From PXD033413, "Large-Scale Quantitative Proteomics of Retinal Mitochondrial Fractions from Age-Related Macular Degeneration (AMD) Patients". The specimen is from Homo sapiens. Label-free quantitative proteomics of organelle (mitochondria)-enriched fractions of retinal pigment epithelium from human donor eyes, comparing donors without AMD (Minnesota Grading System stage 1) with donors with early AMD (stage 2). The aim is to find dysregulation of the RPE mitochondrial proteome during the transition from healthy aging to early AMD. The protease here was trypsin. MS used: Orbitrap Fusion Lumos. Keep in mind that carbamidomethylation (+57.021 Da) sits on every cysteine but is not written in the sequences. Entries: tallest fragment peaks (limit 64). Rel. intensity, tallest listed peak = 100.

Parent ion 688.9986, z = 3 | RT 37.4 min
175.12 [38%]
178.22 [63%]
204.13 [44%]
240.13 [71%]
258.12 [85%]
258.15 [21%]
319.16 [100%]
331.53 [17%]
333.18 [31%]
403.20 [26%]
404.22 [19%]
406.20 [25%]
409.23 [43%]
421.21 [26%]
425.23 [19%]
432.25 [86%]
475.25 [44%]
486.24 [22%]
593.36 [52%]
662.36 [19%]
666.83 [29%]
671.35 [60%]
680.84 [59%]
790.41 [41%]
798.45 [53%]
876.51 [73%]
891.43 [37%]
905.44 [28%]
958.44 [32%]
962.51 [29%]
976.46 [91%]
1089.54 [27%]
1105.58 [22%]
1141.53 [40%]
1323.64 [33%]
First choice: EKYPSHSFIGEESVAAGEK
Reliability: almost certain
Elemental formula: C91H137N23O32 | Calculated monoisotopic mass: 2063.9800 Da | Precursor mass error: -2.9 ppm | Explained intensity: 32% | Cleavages seen: 9 of 18 | Source protein: Inositol monophosphatase 1 (IMPA1, P29218) | Species: Homo sapiens
What each peak is:
175.12 [38%] ?
178.22 [63%] ?
204.13 [44%] ?
240.13 [71%] b2-H2O+
258.12 [85%] ?
258.15 [21%] b2+
319.16 [100%] ?
331.53 [17%] ?
333.18 [31%] y3+
403.20 [26%] b3-H2O+
404.22 [19%] y4+
406.20 [25%] b7-H2O++
409.23 [43%] ?
421.21 [26%] b3+
425.23 [19%] ?
432.25 [86%] ?
475.25 [44%] y5+
486.24 [22%] ?
593.36 [52%] ?
662.36 [19%] ?
666.83 [29%] ?
671.35 [60%] ?
680.84 [59%] ?
790.41 [41%] y8+
798.45 [53%] ?
876.51 [73%] ?
891.43 [37%] ?
905.44 [28%] ?
958.44 [32%] b8-H2O+
962.51 [29%] ?
976.46 [91%] b8+
1089.54 [27%] b9+
1105.58 [22%] ?
1141.53 [40%] ?
1323.64 [33%] y13+